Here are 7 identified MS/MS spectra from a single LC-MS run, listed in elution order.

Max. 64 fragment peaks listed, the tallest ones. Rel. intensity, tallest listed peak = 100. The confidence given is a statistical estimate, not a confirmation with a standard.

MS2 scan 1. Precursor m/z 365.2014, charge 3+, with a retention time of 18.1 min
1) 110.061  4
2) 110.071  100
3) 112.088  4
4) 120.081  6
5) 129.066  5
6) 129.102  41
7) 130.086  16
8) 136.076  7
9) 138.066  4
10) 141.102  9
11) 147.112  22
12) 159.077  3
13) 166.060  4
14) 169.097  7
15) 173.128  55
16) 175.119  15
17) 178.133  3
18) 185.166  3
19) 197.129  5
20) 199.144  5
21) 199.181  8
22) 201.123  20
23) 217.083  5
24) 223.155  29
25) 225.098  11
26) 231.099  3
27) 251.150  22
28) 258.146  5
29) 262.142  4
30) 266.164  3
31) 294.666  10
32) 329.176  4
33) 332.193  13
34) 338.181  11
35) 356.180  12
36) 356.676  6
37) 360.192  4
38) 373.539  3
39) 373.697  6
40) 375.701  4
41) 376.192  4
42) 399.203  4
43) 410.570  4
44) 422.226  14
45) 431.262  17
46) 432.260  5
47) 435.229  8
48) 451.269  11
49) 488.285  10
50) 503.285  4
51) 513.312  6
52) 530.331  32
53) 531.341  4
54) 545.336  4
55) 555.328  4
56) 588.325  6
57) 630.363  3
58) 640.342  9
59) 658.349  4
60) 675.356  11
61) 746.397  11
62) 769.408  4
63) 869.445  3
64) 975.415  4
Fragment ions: 175.119 y(1) +R, 338.181 y(2) +Y, 451.269 y(3) +L, 588.325 y(4) +H, 294.666 y(4)^2, 675.356 y(5) +S, 746.397 y(6) +A, 373.697 y(6)^2, 422.226 y(7)^2 +P, 251.150 b(2) +HL, 329.176 y(5)-H2O^2, 223.155 a(2), 110.071 Imm-H, 112.088 Imm-R-NH3, 136.076 Imm-Y
Peptide call: HLPASHLYR 99%
Mods: none | Calculated mass: 1092.5829 Da | Protein: Raftlin-2 (Rftn2, Q8CHX7) | Precursor neutral mass: 1092.582 Da

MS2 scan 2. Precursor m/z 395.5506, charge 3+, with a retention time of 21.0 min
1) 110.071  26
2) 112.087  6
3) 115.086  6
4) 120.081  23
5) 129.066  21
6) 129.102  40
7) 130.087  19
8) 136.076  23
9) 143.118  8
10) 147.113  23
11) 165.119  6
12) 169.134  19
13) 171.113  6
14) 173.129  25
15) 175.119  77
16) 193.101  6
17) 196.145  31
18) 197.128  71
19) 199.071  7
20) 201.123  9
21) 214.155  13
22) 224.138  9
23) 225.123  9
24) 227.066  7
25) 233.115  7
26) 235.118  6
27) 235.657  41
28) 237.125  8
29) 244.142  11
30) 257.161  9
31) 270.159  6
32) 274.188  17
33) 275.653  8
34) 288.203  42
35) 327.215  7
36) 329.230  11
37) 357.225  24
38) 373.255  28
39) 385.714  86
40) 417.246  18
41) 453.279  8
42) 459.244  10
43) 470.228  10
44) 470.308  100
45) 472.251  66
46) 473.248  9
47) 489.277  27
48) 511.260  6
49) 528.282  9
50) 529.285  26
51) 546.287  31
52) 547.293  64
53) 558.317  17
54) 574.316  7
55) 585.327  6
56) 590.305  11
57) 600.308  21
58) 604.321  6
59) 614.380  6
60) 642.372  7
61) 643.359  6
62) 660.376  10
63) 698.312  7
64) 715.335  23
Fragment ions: 175.119 y(1) +R, 274.188 y(2) +V, 373.255 y(3) +V, 470.308 y(4) +P, 235.657 y(4)^2, 244.142 b(2) +RS, 357.225 b(3) +L, 472.251 b(4) +D, 600.308 b(5) +Q, 715.335 b(6) +D, 257.161 y(2)-NH3, 453.279 y(4)-NH3, 698.312 b(6)-NH3, 329.230 a(3), 112.087 Imm-R-NH3
Peptide call: RSLDQDPVVR 99%
Mods: none | Calculated mass: 1183.6309 Da | Protein: Heat shock protein 105 kDa (Hsph1, Q61699) | Precursor neutral mass: 1183.630 Da

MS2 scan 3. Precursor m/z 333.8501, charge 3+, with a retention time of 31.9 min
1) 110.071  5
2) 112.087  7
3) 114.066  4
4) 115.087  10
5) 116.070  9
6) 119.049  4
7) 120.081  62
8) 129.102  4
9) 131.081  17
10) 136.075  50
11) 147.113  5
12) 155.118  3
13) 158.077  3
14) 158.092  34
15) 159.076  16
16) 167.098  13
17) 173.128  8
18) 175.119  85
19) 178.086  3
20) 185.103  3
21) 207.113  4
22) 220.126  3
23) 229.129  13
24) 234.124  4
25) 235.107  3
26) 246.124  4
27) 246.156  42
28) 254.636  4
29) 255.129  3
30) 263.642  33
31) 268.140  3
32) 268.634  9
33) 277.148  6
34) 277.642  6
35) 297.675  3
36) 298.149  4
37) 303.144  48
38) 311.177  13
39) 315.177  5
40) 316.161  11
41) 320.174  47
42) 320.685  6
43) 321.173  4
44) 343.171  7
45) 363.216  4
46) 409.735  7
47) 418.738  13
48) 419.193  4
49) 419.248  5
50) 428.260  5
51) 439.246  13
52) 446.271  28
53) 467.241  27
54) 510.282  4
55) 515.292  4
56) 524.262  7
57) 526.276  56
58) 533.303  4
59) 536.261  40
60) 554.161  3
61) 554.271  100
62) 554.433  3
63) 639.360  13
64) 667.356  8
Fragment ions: 175.119 y(1) +R, 246.156 y(2) +A, 167.098 y(3)^2 +S, 446.271 y(4) +L, 533.303 y(5) +S, 418.738 y(7)^2 +RF, 320.174 b(2) +YR, 467.241 b(3) +F, 234.124 b(3)^2, 554.271 b(4) +S, 277.642 b(4)^2, 667.356 b(5) +L, 158.092 y(1)-NH3, 229.129 y(2)-NH3, 315.177 y(3)-H2O, 316.161 y(3)-NH3, 428.260 y(4)-H2O, 515.292 y(5)-H2O, 409.735 y(7)-H2O^2, 303.144 b(2)-NH3, 536.261 b(4)-H2O, 268.634 b(4)-H2O^2, 439.246 a(3), 526.276 a(4), 639.360 a(5), 131.081 internal SA-CO, 159.076 internal SA, 207.113 internal FS-CO, 235.107 internal FS, 112.087 Imm-R-NH3, 120.081 Imm-F, 136.075 Imm-Y
Peptide call: YRFSLSAR 99%
Mods: none | Calculated mass: 998.5298 Da | Protein: Neurofascin (Nfasc, Q810U3) | Precursor neutral mass: 998.528 Da

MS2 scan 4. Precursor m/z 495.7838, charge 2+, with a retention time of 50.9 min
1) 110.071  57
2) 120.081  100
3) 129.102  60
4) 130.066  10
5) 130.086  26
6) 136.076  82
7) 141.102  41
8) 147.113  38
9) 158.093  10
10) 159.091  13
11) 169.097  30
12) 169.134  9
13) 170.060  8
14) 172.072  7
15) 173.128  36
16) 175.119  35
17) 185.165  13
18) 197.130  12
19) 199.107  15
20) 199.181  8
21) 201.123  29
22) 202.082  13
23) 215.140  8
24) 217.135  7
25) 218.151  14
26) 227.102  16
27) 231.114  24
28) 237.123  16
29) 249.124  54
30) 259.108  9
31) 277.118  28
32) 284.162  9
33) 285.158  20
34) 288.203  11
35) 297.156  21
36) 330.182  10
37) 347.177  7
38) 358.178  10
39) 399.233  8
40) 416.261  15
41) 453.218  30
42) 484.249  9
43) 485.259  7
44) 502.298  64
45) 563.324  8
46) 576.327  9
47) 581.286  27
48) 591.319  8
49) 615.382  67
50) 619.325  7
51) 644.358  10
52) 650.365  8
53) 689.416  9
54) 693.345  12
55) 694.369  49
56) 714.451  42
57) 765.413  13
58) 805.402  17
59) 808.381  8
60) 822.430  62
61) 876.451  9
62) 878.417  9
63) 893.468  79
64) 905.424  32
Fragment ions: 147.113 y(1) +K, 218.151 y(2) +A, 502.298 y(5) +GNL, 615.382 y(6) +L, 714.451 y(7) +V, 277.118 b(2) +EF, 129.102 y(1)-H2O, 130.086 y(1)-NH3, 201.123 y(2)-NH3, 259.108 b(2)-H2O, 358.178 b(3)-H2O, 249.124 a(2), 285.158 internal LGN, 120.081 Imm-F
Peptide call: EFVLGNLAK 99%
Mods: none | Calculated mass: 989.5546 Da | Protein: Alanine aminotransferase 2 (Gpt2, Q8BGT5) | Precursor neutral mass: 989.553 Da

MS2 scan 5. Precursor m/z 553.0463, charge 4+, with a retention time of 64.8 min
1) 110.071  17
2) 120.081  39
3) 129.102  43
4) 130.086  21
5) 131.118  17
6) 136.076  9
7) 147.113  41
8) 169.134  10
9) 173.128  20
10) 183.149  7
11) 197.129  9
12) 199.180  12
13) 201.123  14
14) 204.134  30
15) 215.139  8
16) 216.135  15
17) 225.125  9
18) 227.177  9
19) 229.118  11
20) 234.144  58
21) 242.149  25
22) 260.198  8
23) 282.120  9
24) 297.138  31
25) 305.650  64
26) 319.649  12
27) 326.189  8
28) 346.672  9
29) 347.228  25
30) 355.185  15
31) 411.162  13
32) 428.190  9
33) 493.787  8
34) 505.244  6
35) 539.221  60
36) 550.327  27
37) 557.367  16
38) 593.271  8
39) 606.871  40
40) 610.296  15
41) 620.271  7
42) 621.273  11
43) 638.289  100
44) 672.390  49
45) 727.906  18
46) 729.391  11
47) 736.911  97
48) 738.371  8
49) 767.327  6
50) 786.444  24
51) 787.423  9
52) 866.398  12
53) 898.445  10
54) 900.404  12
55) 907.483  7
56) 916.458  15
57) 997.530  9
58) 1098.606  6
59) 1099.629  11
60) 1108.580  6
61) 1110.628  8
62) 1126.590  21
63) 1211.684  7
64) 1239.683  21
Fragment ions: 147.113 y(1) +K, 234.144 y(2) +S, 347.228 y(3) +L, 557.367 y(5) +PI, 493.787 y(9)^2, 550.327 y(10)^2 +L, 606.871 y(11)^2 +L, 672.390 y(12)^2 +M, 736.911 y(13)^2 +E, 786.444 y(14)^2 +V, 282.120 b(3) +SGH, 411.162 b(4) +E, 539.221 b(5) +Q, 638.289 b(6) +V, 319.649 b(6)^2, 866.398 b(8) +VE, 129.102 y(1)-H2O, 130.086 y(1)-NH3, 216.135 y(2)-H2O, 727.906 y(13)-H2O^2, 610.296 a(6), 173.128 internal LS-CO, 199.180 internal LL-CO, 201.123 internal LS, 227.177 internal LL, 229.118 internal VE, 110.071 Imm-H
Peptide call: SGHEQVVEMLLDRSAPILSK 99%
Mods: none | Calculated mass: 2208.1573 Da | Protein: Ankyrin-3 (Ank3, G5E8K5) | Precursor neutral mass: 2208.156 Da

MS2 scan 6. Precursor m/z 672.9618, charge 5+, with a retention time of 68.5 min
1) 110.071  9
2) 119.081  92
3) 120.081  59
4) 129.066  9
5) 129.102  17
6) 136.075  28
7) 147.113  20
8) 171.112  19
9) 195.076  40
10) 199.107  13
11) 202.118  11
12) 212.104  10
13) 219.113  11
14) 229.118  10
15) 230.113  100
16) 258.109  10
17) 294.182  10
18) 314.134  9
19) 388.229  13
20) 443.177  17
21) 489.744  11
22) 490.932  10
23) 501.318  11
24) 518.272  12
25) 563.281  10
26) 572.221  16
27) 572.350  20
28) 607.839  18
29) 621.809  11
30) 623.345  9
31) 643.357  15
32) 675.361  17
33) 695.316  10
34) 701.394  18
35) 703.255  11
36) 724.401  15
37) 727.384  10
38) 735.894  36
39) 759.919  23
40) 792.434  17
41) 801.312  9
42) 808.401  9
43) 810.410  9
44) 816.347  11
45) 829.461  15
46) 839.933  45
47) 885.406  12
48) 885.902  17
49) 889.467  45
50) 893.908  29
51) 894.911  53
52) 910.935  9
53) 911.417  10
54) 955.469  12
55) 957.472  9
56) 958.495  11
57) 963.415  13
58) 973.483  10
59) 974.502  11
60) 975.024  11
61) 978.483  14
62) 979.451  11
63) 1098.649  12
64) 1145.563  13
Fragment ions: 147.113 y(1) +K, 1098.649 y(10), 724.401 y(13)^2 +AYD, 759.919 y(14)^2 +A, 839.933 y(15)^2 +C[Carbamidomethyl], 889.467 y(16)^2 +V, 675.361 b(5), 607.839 b(11)^2, 643.357 b(12)^2 +A, 735.894 b(14)^2 +QG, 490.932 b(14)^3, 792.434 b(15)^2 +I, 129.102 y(1)-H2O, 727.384 b(14)-NH3^2, 136.075 Imm-Y
Peptide call: RYQNLKPIGSGAQGIVC[Carbamidomethyl]AAYDAVLDRNVAIK 90%
Mods: carbamidomethylation on C17 | Calculated mass: 3359.7772 Da | Precursor neutral mass: 3359.773 Da

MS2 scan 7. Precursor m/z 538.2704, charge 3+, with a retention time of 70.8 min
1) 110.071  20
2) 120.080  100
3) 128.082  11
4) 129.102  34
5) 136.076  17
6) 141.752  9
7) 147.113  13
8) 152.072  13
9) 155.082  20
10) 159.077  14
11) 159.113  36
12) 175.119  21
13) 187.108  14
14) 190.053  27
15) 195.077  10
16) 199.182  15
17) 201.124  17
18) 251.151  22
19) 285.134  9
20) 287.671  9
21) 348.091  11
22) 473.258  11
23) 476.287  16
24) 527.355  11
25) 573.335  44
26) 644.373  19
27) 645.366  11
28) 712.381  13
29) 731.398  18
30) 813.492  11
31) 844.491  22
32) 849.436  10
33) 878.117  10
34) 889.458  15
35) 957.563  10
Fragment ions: 175.119 y(1) +R, 573.335 y(5), 644.373 y(6) +A, 731.398 y(7) +S, 844.491 y(8) +L, 957.563 y(9) +L, 712.381 y(13)^2, 190.053 b(1) +[Acetyl]-M[Oxidation], 110.071 Imm-H
Peptide call: [Acetyl]-M[Oxidation]EEAHLLSAADVLR 99%
Mods: acetylation on the N-terminus and oxidation on M1 | Calculated mass: 1611.7927 Da | Precursor neutral mass: 1611.789 Da

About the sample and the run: The study's record names Homo sapiens and Mus musculus. Experimental condition: strain: C57BL/6; material: cerebellum; genotype: Sacs knockout; extract: whole tissue lysate (8 M urea); method: Orbitrap Exploris 480. Proteolysis: trypsin. Fragment ions were generated by HCD.